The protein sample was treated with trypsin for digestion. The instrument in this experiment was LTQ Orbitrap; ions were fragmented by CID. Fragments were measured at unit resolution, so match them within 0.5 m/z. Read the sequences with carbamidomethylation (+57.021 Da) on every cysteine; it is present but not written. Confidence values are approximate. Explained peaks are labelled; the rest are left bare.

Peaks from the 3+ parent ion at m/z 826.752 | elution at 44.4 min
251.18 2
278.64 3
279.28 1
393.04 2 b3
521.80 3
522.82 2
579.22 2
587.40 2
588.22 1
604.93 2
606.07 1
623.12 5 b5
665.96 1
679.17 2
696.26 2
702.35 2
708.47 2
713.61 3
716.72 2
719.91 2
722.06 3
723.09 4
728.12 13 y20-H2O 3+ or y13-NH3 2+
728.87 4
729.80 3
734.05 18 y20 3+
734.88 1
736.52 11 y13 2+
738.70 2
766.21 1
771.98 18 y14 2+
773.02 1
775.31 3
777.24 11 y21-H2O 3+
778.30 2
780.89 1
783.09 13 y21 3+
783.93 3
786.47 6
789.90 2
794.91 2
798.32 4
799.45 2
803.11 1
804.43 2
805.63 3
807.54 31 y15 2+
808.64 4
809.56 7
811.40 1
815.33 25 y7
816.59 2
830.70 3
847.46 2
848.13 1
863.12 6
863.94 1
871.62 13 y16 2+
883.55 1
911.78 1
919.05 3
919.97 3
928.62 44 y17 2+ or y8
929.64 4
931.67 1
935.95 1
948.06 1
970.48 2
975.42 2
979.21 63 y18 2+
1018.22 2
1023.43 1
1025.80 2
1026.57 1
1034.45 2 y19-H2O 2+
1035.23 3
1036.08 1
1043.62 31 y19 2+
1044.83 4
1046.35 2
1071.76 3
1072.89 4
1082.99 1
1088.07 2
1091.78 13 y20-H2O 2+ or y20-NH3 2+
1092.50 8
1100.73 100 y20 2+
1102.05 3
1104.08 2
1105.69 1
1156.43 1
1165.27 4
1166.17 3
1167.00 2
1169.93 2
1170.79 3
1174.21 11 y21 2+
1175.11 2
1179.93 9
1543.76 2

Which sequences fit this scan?
MFNETNQAADLSDILGIENVRK
Match probability: 99%

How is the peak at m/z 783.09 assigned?
The annotation at m/z 783.09 is y21 3+, which stands for the last 21 residues (FNETNQAADLSDILGIENVRK), charge 3+.